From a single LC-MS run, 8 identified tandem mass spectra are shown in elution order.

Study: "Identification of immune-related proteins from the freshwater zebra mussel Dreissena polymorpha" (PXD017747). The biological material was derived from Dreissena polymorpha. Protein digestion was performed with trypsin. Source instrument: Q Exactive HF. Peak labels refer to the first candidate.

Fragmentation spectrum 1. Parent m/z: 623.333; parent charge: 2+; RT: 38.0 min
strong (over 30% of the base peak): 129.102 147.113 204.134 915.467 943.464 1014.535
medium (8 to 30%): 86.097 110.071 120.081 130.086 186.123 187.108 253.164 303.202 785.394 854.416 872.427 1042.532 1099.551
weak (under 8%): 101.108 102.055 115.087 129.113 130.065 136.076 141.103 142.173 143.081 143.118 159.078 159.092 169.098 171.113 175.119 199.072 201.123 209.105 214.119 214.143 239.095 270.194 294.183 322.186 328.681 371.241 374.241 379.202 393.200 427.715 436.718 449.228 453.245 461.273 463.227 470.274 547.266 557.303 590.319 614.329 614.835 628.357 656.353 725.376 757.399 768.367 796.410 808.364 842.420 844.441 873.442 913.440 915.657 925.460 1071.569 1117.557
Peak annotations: 147.113 is y1, 204.134 is y2, 303.202 is y3, 374.241 is y4, 461.273 is y5, 590.319 is y6, 270.194 is b2, 470.274 is b4, 656.353 is b5, 328.681 is b5^2, 785.394 is b6, 393.200 is b6^2, 872.427 is b7, 436.718 is b7^2, 943.464 is b8, 1042.532 is b9, 1099.551 is b10, 129.102 is y1-H2O, 130.086 is y1-NH3, 186.123 is y2-H2O, 187.108 is y2-NH3, 253.164 is b2-NH3, 453.245 is b4-NH3, 768.367 is b6-NH3, 854.416 is b7-H2O, 427.715 is b7-H2O^2, 925.460 is b8-H2O, 463.227 is b8-H2O^2, 371.241 is a3, 628.357 is a5, 757.399 is a6, 915.467 is a8, 1014.535 is a9, 614.329 is precursor-H2O^2, 143.118 is internal AV-CO, 159.078 is internal SA, 171.113 is internal AV, 86.097 is imm. L/I, 101.108 is imm. K, 102.055 is imm. E, 129.113 is imm. R, 159.092 is imm. W, 614.835 is precursor-H2O^2 M+1
Candidate: IREAWESAVGK
Estimated confidence: 99%
Cleavages seen: 8 of 10; Neutral mass: 1244.651 Da; Order not shown by the fragments: I1-R2, E3-A4

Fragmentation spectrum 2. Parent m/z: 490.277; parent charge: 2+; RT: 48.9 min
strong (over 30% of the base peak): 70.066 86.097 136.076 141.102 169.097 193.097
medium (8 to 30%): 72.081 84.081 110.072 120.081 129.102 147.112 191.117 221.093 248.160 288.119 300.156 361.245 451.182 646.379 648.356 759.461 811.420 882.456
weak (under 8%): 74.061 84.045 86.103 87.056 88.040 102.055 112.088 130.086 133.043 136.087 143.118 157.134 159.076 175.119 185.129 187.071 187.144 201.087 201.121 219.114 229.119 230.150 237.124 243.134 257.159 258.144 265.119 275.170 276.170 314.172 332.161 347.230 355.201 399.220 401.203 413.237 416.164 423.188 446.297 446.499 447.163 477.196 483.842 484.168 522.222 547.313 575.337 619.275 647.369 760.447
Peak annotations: 147.112 is y1, 248.160 is y2, 347.230 is y3, 446.297 is y4, 575.337 is y5, 646.379 is y6, 759.461 is y7, 221.093 is b2, 129.102 is y1-H2O, 130.086 is y1-NH3, 230.150 is y2-H2O, 193.097 is a2, 300.156 is internal AEV, 314.172 is internal LAE, 399.220 is internal AEVV, 413.237 is internal LAEV, 72.081 is imm. V, 74.061 is imm. T, 84.045 is imm. E-H2O, 84.081 is imm. K-NH3, 86.097 is imm. L/I, 102.055 is imm. E, 136.076 is imm. Y
Candidate: GYLAEVVTK
Estimated confidence: 99%
Cleavages seen: 7 of 8; Neutral mass: 978.539 Da; Order not shown by the fragments: G1-Y2

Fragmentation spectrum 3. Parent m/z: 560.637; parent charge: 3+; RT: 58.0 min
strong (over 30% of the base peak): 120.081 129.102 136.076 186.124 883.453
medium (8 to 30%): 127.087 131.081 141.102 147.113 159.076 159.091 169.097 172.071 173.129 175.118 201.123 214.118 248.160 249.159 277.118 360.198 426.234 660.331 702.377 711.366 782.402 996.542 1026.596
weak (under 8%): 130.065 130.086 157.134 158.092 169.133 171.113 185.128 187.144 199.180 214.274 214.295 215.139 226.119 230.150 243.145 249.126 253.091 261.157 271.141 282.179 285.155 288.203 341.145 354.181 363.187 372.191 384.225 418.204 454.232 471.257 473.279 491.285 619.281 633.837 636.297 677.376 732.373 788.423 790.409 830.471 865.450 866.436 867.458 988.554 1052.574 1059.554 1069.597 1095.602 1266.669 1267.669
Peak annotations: 147.113 is y1, 248.160 is y2, 363.187 is y3, 491.285 is y4, 711.366 is y6, 782.402 is y7, 883.453 is y8, 996.542 is y9, 1095.602 is y10, 1266.669 is y12, 633.837 is y12^2, 214.118 is b2, 471.257 is b5, 129.102 is y1-H2O, 130.086 is y1-NH3, 230.150 is y2-H2O, 454.232 is b5-NH3, 186.124 is a2, 171.113 is internal LG, 172.071 is internal GN, 173.129 is internal SL-CO, 187.144 is internal LT-CO, 201.123 is internal SL, 215.139 is internal LT, 271.141 is internal GNV, 285.155 is internal LGN, 372.191 is internal SLGN, 384.225 is internal LGNV, 136.076 is imm. Y, 1267.669 is y12 M+1
Candidate: NVSLGNVLTAGYKDTK
Estimated confidence: 99%
Cleavages seen: 12 of 15; Neutral mass: 1678.889 Da; Order not shown by the fragments: N1-V2, S3-L4, G11-Y12

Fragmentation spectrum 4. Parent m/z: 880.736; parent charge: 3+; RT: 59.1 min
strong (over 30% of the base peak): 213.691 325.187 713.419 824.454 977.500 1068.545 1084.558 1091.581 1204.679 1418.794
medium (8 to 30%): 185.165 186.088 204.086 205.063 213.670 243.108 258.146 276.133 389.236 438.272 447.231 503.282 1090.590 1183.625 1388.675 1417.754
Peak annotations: 389.236 is y3, 503.282 is y4, 713.419 is y6, 1084.558 is y10, 1183.625 is y11, 276.133 is b2, 258.146 is y2-H2O, 824.454 is y7-NH3, 205.063 is internal GM[Oxidation], 243.108 is internal QN, 325.187 is internal PLN, 438.272 is internal PLNL
Candidate: FQNGM[Oxidation]GC[Carbamidomethyl]NSQLGM[Oxidation]VGGEQPLNLEK
Estimated confidence: 90%
Cleavages seen: 6 of 23; Neutral mass: 2639.186 Da; Order not shown by the fragments: F1-Q2, N3-M13, G15-Q18, P19-L20, L22-K24

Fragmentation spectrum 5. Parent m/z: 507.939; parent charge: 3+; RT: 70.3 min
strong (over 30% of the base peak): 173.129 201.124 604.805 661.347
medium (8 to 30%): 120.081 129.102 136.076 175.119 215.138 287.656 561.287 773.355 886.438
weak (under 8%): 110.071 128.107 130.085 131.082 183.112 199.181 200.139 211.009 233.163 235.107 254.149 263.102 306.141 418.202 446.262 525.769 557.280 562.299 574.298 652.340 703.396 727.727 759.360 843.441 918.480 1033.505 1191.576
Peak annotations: 175.119 is y1, 418.202 is y3, 574.298 is y4, 287.656 is y4^2, 525.769 is y8^2, 561.287 is y9^2, 604.805 is y10^2, 661.347 is y11^2, 201.124 is b2, 557.280 is y4-NH3, 773.355 is y6-NH3, 886.438 is y7-NH3, 1033.505 is y8-NH3, 1191.576 is y10-NH3, 652.340 is y11-H2O^2, 183.112 is b2-H2O, 173.129 is a2, 215.138 is internal LT, 120.081 is imm. F
Candidate: SLISAFLTDRNER
Estimated confidence: 99%
Cleavages seen: 7 of 12; Neutral mass: 1520.795 Da; Order not shown by the fragments: S1-L2, F6-D9, N11-E12

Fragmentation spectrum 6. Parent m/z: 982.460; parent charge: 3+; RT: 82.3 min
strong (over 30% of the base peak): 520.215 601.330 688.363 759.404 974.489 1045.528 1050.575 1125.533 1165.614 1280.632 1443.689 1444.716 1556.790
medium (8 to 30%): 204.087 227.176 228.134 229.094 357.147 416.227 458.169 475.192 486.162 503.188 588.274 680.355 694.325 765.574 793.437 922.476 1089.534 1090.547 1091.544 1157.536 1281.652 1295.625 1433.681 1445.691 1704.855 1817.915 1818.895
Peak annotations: 680.355 is y5, 793.437 is y6, 922.476 is y7, 1050.575 is y8, 1165.614 is y9, 1280.632 is y10, 1443.689 is y11, 1556.790 is y12, 1817.915 is y14, 357.147 is b4, 520.215 is b5, 503.188 is b5-NH3, 228.134 is internal NL, 229.094 is internal NN
Candidate: GANNYIGYM[Oxidation]QNFIYDDKEIFNLMR
Estimated confidence: 90%
Cleavages seen: 11 of 23; Neutral mass: 2944.358 Da; Order not shown by the fragments: G1-N4, I6-Q10, N11-F12, F20-R24

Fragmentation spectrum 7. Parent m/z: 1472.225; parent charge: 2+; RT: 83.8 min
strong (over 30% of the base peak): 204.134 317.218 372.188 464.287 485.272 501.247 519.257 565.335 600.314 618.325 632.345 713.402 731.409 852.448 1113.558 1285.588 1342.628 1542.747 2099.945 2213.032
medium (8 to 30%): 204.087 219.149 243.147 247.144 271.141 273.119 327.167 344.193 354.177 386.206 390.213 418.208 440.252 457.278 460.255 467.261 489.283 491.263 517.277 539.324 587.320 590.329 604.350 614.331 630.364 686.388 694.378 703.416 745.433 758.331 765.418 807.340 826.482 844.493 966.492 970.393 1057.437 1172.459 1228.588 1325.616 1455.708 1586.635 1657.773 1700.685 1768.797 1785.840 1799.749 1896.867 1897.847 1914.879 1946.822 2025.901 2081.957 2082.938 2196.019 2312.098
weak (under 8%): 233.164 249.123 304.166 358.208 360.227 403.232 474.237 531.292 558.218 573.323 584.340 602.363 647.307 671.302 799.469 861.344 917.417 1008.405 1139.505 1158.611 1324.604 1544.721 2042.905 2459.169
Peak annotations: 204.134 is y2, 317.218 is y3, 464.287 is y4, 565.335 is y5, 694.378 is y6, 765.418 is y7, 852.448 is y8, 966.492 is y9, 1113.558 is y10, 1228.588 is y11, 1342.628 is y13, 1455.708 is y14, 1542.747 is y15, 1657.773 is y16, 1785.840 is y17, 1914.879 is y18, 2042.905 is y19, 2099.945 is y20, 2213.032 is y21, 2312.098 is y22, 2459.169 is y23, 386.206 is b5, 485.272 is b6, 632.345 is b7, 731.409 is b8, 844.493 is b9, 1158.611 is b12, 1324.604 is y13-H2O, 1325.616 is y13-NH3, 1768.797 is y17-NH3, 1896.867 is y18-H2O, 1897.847 is y18-NH3, 2025.901 is y19-NH3, 2081.957 is y20-H2O, 2082.938 is y20-NH3, 2196.019 is y21-NH3, 467.261 is b6-H2O, 614.331 is b7-H2O, 713.402 is b8-H2O, 826.482 is b9-H2O, 358.208 is a5, 457.278 is a6, 604.350 is a7, 703.416 is a8, 219.149 is internal VF-CO, 247.144 is internal VF, 249.123 is internal TF, 271.141 is internal GGGV, 273.119 is internal NSA, 304.166 is internal GVF, 360.227 is internal FVI, 403.232 is internal GVFV
Candidate: ITGGGVFVIGQEQDSLGGDFNSAETFIGK
Estimated confidence: 99%
Cleavages seen: 22 of 28; Neutral mass: 2942.435 Da; Order not shown by the fragments: I1-G5, G28-K29

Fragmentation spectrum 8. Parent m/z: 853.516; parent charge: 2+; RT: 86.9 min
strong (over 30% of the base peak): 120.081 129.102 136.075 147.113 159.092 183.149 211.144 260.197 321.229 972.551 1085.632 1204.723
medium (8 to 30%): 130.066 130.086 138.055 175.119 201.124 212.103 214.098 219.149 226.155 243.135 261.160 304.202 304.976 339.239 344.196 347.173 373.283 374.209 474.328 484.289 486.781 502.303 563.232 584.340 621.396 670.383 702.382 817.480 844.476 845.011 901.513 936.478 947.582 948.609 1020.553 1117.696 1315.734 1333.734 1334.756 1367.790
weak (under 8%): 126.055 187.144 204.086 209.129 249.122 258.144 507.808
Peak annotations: 147.113 is y1, 260.197 is y2, 373.283 is y3, 474.328 is y4, 621.396 is y5, 947.582 is y9, 1117.696 is y11, 1204.723 is y12, 1367.790 is y13, 226.155 is b2, 339.239 is b3, 502.303 is b4, 901.513 is b9, 972.551 is b10, 486.781 is b10^2, 1085.632 is b11, 129.102 is y1-H2O, 130.086 is y1-NH3, 209.129 is b2-NH3, 321.229 is b3-H2O, 484.289 is b4-H2O, 1315.734 is b13-H2O, 845.011 is precursor-NH3^2, 183.149 is internal PL-CO, 211.144 is internal PL, 249.122 is internal FT, 258.144 is internal SGI, 261.160 is internal LF, 374.209 is internal PLY, 120.081 is imm. F, 136.075 is imm. Y
Candidate: KPLYSGIAAALFTILK
Estimated confidence: 99%
Cleavages seen: 12 of 15; Neutral mass: 1705.017 Da; Order not shown by the fragments: K1-P2, G6-I7